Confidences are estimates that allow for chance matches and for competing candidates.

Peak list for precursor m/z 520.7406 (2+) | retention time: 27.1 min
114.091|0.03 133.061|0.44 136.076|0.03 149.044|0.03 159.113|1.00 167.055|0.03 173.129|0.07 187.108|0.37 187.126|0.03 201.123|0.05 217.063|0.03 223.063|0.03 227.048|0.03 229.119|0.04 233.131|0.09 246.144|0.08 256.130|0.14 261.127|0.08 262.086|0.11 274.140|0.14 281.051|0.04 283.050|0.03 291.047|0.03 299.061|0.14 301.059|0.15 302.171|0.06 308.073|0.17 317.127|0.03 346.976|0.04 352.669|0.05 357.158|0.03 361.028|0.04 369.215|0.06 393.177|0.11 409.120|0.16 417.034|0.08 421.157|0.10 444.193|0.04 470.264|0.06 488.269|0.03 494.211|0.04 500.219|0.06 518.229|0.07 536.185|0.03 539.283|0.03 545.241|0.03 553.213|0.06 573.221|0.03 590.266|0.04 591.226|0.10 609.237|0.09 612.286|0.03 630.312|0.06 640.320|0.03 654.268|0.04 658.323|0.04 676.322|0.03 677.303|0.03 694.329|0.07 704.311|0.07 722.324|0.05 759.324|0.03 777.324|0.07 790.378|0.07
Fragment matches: y1 133.061; a2 159.113; int. SL-CO 173.129; b2 187.108; int. SL 201.123; y2-NH3 229.119; int. M(+15.99)I-CO 233.131; y2 246.144; b3-H2O 256.130; int. M(+15.99)I 261.127; int. TC(+57.02) 262.086; b3 274.140; int. SLT 302.171; int. C(+57.02)M(+15.99) 308.073; b4-H2O 369.215; y3 393.177; int. TC(+57.02)M(+15.99) 409.120; int. C(+57.02)M(+15.99)I 421.157; b5-H2O 470.264; b5 488.269; y4-NH3 536.185; y4 553.213; y5 654.268; b7-H2O 777.324; y7-CH4SO 790.378
Best hit: SVSLTC(+57.02)M(+15.99)IN, probability 99%
Elemental formula: C41H73N11O16S2
Error: -1.1 ppm
Explained intensity: 66%
Backbone bonds with an ion: 7 of 8
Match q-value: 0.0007
Observed mass: 1039.467 Da
Peptide ends: one end was not made by the enzyme
Order taken from the database: S1-V2

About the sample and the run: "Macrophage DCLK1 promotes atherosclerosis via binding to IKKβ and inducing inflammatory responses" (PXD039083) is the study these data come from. The analysed material came from Homo sapiens. Sample details: strain: HEK293T; material: cell lysate immunoprecipitate; genotype: Flag-DCLK1 overexpression; extract: co-immunoprecipitation. The digestion used trypsin. Instrument: Q Exactive Plus; fragmentation: HCD.